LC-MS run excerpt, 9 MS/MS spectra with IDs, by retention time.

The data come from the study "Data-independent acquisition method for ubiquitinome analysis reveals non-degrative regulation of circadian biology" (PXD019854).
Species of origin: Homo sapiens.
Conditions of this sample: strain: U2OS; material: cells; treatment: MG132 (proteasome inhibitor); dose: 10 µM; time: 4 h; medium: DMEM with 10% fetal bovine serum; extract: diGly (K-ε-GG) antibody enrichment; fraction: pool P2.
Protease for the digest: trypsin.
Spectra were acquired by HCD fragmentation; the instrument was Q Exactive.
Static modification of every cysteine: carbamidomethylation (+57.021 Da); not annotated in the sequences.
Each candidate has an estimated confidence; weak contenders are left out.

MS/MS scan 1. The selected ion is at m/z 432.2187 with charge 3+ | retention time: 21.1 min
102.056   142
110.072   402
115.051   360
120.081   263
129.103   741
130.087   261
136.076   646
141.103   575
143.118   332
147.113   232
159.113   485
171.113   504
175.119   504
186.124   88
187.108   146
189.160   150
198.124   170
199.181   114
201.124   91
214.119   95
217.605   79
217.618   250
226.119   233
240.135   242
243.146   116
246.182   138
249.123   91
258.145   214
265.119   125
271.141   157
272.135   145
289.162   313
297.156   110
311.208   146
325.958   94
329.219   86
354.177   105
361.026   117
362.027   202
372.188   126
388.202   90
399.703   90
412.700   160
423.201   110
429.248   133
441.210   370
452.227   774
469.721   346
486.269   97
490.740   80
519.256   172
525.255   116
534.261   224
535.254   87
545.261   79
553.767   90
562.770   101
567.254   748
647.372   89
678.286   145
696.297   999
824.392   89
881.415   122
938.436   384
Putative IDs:
1) LGSVK(+114.04)EDYNR 0.99
Monoisotopic mass: 1293.6313 Da
Mass error: +2.3 ppm
From protein: Disrupted in schizophrenia 1 protein (DISC1, Q9NRI5)
Taxon: Homo sapiens
Matched peaks: 102.06 [Imm-E], 136.08 [Imm-Y], 143.12 [a2], 159.11 [int. SV-CO], 171.11 [b2], 175.12 [y1], 187.11 [int. SV], 240.14 [b3-H2O], 258.15 [b3], 272.14 [y2-NH3], 289.16 [y2], 354.18 [int. K(+114.04)E-H2O], 372.19 [int. K(+114.04)E], 429.25 [int. SVK(+114.04)], 452.23 [y3], 469.72 [y6 2+], 486.27 [int. GSVK(+114.04)], 519.26 [y7 2+], 553.77 [y8-H2O 2+], 562.77 [y8 2+], 567.25 [y4], 678.29 [y5-H2O], 696.30 [y5], 938.44 [y6]

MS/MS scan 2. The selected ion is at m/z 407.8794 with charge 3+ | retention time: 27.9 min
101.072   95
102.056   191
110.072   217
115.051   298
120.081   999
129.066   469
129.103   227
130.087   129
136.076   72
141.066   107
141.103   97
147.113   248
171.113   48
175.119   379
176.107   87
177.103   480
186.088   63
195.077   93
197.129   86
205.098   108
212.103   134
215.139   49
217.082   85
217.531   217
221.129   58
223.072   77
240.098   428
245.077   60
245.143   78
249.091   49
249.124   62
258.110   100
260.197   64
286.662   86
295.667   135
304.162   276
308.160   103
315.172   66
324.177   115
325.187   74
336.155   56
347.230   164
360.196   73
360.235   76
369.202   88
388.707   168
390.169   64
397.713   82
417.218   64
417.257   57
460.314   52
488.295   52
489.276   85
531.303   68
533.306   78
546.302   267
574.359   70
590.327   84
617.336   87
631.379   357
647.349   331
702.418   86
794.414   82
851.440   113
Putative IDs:
1) EQIGFTK(+114.04)ER 0.99
Monoisotopic mass: 1220.6149 Da
Mass error: +1.2 ppm
From protein: Oligophrenin-1 (OPHN1, O60890)
Taxon: Homo sapiens
Matched peaks: 101.07 [Imm-Q], 102.06 [a1], 120.08 [Imm-F], 175.12 [y1], 240.10 [b2-H2O], 258.11 [b2], 304.16 [y2], 315.17 [y4-H2O 2+], 324.18 [y4 2+], 388.71 [y5-H2O 2+], 397.71 [y5 2+], 417.22 [y6-H2O 2+], 546.30 [y3], 647.35 [y4], 794.41 [y5], 851.44 [y6]

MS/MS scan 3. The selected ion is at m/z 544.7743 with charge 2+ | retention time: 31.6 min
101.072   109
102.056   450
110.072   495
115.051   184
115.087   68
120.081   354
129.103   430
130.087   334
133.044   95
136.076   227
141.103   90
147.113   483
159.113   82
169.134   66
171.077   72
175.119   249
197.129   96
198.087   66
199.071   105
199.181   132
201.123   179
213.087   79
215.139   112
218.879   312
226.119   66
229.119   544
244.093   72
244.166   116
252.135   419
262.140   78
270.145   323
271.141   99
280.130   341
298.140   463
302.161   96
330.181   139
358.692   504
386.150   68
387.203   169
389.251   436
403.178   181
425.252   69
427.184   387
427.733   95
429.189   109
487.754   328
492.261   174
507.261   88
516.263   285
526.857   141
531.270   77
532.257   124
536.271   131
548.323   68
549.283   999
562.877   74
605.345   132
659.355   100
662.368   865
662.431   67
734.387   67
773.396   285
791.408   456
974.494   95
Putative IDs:
1) (-17.03)-QSVELCK(+114.04)K 0.99
Monoisotopic mass: 1087.5332 Da
Mass error: +0.8 ppm
Matched peaks: 101.07 [Imm-Q], 102.06 [Imm-E], 129.10 [y1-H2O], 130.09 [y1-NH3], 133.04 [Imm-C(cam)], 147.11 [y1], 171.08 [a2], 199.07 [b2], 201.12 [int. VE-CO], 229.12 [int. VE], 270.15 [a3], 280.13 [b3-H2O], 298.14 [b3], 387.20 [y5-H2O 2+], 389.25 [y2], 403.18 [int. CK(+114.04)], 427.18 [b4], 516.26 [int. LCK(+114.04)], 531.27 [y3-H2O], 532.26 [y3-NH3], 549.28 [y3], 662.37 [y4], 773.40 [y5-H2O], 791.41 [y5]

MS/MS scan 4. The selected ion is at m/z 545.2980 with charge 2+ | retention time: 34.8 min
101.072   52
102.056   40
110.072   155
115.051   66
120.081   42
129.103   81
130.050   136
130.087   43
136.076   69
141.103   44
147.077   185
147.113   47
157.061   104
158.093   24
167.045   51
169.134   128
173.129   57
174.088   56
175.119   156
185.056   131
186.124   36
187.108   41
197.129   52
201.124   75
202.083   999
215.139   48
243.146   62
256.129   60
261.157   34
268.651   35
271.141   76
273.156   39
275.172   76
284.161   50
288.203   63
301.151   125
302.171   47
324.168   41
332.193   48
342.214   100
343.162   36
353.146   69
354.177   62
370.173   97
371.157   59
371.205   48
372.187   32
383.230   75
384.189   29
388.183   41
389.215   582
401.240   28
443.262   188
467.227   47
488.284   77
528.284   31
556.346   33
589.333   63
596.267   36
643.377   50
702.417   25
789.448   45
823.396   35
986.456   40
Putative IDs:
1) SNVSITVK(+114.04)Q 0.99
Monoisotopic mass: 1088.5826 Da
Mass error: -1.0 ppm
From protein: Protein arginine N-methyltransferase 9 (PRMT9, Q6P2P2)
Taxon: Homo sapiens
Matched peaks: 101.07 [Imm-Q], 130.05 [y1-NH3], 147.08 [y1], 173.13 [int. SI-CO], 174.09 [a2], 185.06 [b2-NH3], 187.11 [int. VS], 197.13 [int. IT-H2O], 201.12 [int. SI], 202.08 [b2], 215.14 [int. IT], 273.16 [a3], 284.16 [int. SIT-H2O], 301.15 [b3], 302.17 [int. SIT], 342.21 [int. VK(+114.04)], 370.17 [b4-H2O], 371.16 [b4-NH3], 371.21 [y2-H2O], 372.19 [y2-NH3], 388.18 [b4], 389.22 [y2], 401.24 [int. VSIT], 443.26 [int. TVK(+114.04)], 488.28 [y3], 556.35 [int. ITVK(+114.04)], 589.33 [y4], 702.42 [y5], 789.45 [y6]

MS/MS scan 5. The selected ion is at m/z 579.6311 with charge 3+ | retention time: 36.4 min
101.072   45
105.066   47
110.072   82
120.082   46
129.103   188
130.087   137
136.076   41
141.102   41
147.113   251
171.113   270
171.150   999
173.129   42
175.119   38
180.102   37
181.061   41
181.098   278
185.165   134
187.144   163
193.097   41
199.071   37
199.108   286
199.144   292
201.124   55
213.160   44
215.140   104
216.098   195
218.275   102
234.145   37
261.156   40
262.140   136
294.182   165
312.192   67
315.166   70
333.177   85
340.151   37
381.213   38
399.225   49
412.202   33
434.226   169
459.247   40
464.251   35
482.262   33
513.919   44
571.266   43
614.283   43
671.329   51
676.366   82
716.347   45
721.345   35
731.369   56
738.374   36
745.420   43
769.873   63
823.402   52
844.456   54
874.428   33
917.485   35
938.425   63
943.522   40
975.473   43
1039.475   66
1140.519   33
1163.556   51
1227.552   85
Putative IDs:
1) VVPTLSTTDM(+15.99)K(+114.04)TADK 0.99
Monoisotopic mass: 1735.8662 Da
Mass error: +3.0 ppm
From protein: Nuclear factor related to kappa-B-binding protein (NFRKB, Q6P4R8)
Taxon: Homo sapiens
Matched peaks: 129.10 [y1-H2O], 130.09 [y1-NH3], 147.11 [y1], 171.11 [int. PT-CO], 171.15 [a2], 173.13 [int. LS-CO], 181.10 [int. PT-H2O], 187.14 [int. TL-CO], 199.11 [int. PT], 199.14 [b2], 201.12 [int. LS], 215.14 [int. TL], 262.14 [y2], 294.18 [int. PTL-H2O], 312.19 [int. PTL], 315.17 [y3-H2O], 333.18 [y3], 399.23 [int. PTLS], 412.20 [y6 2+], 434.23 [y4], 614.28 [y10 2+], 676.37 [y5], 721.35 [y12 2+], 738.37 [b13 2+], 769.87 [y13 2+], 823.40 [y6], 874.43 [y7-CH4SO], 938.43 [y7], 975.47 [y8-CH4SO], 1039.48 [y8], 1140.52 [y9], 1163.56 [y10-CH4SO], 1227.55 [y10]

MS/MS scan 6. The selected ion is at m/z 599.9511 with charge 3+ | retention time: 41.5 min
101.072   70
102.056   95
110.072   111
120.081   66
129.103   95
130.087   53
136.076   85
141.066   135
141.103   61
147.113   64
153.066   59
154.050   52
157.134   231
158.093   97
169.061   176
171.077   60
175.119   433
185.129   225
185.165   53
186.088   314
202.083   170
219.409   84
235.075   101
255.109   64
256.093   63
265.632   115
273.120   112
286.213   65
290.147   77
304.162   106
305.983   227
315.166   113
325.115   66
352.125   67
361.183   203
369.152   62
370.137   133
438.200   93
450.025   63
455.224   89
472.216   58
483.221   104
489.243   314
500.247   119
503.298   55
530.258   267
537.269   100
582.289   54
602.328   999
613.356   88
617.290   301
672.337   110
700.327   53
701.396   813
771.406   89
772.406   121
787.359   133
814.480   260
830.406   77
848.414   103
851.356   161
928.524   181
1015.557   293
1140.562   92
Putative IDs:
1) K(+114.04)FLEESVSM(+15.99)SPEER 0.99
Monoisotopic mass: 1796.8251 Da
Mass error: +3.6 ppm
From protein: Ubiquitin carboxyl-terminal hydrolase isozyme L3 (UCHL3, P15374)
Taxon: Homo sapiens
Matched peaks: 102.06 [Imm-E], 120.08 [Imm-F], 158.09 [y1-NH3], 175.12 [y1], 265.63 [y4 2+], 304.16 [y2], 503.30 [b3], 530.26 [y4], 617.29 [y5], 700.33 [y6-CH4SO], 787.36 [y7-CH4SO], 830.41 [b6-H2O], 848.41 [b6], 851.36 [y7]
Probably mixed in: ANSNLVLQADR [z=2] - 186.09 [b2], 273.12 [b3], 290.15 [y2], 361.18 [y3], 489.24 [y4], 500.25 [b5], 602.33 [y5], 701.40 [y6], 814.48 [y7], 928.52 [y8], 1015.56 [y9]

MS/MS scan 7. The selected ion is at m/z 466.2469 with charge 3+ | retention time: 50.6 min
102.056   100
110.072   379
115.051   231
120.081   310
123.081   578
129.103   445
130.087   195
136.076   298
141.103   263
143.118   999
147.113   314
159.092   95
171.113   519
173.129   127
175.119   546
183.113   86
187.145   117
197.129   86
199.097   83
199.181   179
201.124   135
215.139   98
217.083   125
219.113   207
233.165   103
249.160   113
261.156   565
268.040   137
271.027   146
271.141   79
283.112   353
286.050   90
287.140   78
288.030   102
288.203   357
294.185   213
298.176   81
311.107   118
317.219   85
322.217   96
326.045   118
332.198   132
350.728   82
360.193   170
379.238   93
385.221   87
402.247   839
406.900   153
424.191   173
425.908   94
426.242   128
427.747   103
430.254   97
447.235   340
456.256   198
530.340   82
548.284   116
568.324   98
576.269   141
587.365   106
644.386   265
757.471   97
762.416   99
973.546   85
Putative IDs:
1) M(+15.99)YISELK(+114.04)NIR 0.99
Monoisotopic mass: 1395.7180 Da
Mass error: +0.6 ppm
From protein: Microtubule-actin cross-linking factor 1, isoforms 1/2/3/4/5 (MACF1, Q9UPN3)
Taxon: Homo sapiens
Matched peaks: 102.06 [Imm-E], 136.08 [Imm-Y], 175.12 [y1], 283.11 [a2], 288.20 [y2], 311.11 [b2], 360.19 [b3-CH4SO], 379.24 [y5 2+], 385.22 [y3-NH3], 402.25 [y3], 424.19 [b3], 576.27 [b5-CH4SO], 644.39 [y4], 757.47 [y5], 973.55 [y7]

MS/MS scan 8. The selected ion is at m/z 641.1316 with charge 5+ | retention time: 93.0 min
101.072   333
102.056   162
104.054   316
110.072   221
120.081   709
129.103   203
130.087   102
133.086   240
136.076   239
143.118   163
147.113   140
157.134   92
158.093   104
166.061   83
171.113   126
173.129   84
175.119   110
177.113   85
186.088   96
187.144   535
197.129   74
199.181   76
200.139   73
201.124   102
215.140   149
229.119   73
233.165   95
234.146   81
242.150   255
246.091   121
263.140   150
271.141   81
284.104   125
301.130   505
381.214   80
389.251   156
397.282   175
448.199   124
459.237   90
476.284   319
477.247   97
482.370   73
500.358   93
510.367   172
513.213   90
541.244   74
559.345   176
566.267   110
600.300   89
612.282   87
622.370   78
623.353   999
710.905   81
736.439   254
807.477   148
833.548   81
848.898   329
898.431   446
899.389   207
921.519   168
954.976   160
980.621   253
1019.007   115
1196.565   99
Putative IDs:
1) LM(+15.99)DHVGTEPSIKEDQVIQLMNAIFSK(+114.04)K 0.98
Monoisotopic mass: 3200.6210 Da
Mass error: +0.2 ppm
From protein: Dolichyl-diphosphooligosaccharide--protein glycosyltransferase subunit 2 (RPN2, P04844)
Taxon: Homo sapiens
Matched peaks: 101.07 [Imm-Q], 102.06 [Imm-E], 104.05 [Imm-M], 110.07 [Imm-H], 120.08 [Imm-F], 129.10 [y1-H2O], 130.09 [y1-NH3], 147.11 [y1], 158.09 [int. NA-CO], 173.13 [int. SI-CO], 186.09 [int. NA], 197.13 [b2-CH4SO], 201.12 [int. SI], 242.15 [int. IQ], 246.09 [int. MN], 389.25 [y2], 459.24 [int. FSK(+114.04)-H2O], 476.28 [y3], 477.25 [int. FSK(+114.04)], 513.21 [b4], 566.27 [b15 3+], 612.28 [b5], 623.35 [y4], 736.44 [y5], 807.48 [y6], 848.90 [b15 2+], 898.43 [b16 2+], 899.39 [b8], 921.52 [y7], 954.98 [b17 2+], 1019.01 [b18 2+], 1196.57 [b11]

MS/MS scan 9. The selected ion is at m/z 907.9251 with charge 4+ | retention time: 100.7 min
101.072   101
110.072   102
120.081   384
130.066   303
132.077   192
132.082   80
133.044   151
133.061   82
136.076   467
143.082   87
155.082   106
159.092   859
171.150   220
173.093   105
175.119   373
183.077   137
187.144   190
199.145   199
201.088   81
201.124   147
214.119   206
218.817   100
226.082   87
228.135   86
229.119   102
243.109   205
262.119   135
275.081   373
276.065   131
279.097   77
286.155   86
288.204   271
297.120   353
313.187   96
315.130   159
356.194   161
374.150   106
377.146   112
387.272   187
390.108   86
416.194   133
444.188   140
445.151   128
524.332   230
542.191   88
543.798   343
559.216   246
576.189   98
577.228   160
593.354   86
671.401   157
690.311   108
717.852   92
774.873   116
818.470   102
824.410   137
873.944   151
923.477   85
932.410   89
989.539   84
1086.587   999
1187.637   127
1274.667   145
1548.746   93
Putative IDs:
1) EANFDINQLYDCNWVVVNCSTPGNFFHVLR 0.99
Monoisotopic mass: 3627.6664 Da
Mass error: +1.4 ppm
From protein: 2-oxoglutarate dehydrogenase complex component E1 (OGDH, Q02218)
Taxon: Homo sapiens
Matched peaks: 101.07 [Imm-Q], 110.07 [Imm-H], 120.08 [Imm-F], 133.04 [Imm-C(cam)], 136.08 [Imm-Y], 155.08 [int. PG], 159.09 [Imm-W], 171.15 [int. VV-CO], 173.09 [a2], 175.12 [y1], 183.08 [b2-H2O], 199.15 [int. VV], 201.09 [b2], 201.12 [int. DI-CO], 214.12 [int. VN], 228.14 [int. IN], 229.12 [int. DI], 243.11 [int. NQ], 262.12 [int. NF], 275.08 [int. CN], 276.07 [int. DC], 279.10 [int. YD], 286.16 [int. WV], 288.20 [y2], 297.12 [b3-H2O], 313.19 [int. VVN], 315.13 [b3], 356.19 [int. INQ], 374.15 [int. VNC], 377.15 [int. NFD], 387.27 [y3], 390.11 [int. DCN], 416.19 [int. PGNF], 444.19 [b4-H2O], 524.33 [y4], 543.80 [y9 2+], 559.22 [b5-H2O], 576.19 [int. DCNW], 577.23 [b5], 671.40 [y5], 690.31 [b6], 717.85 [y12 2+], 774.87 [y13 2+], 818.47 [y6], 824.41 [y14 2+], 873.94 [y15 2+], 923.48 [y16 2+], 932.41 [b8], 989.54 [y8], 1086.59 [y9], 1187.64 [y10], 1274.67 [y11], 1548.75 [y13]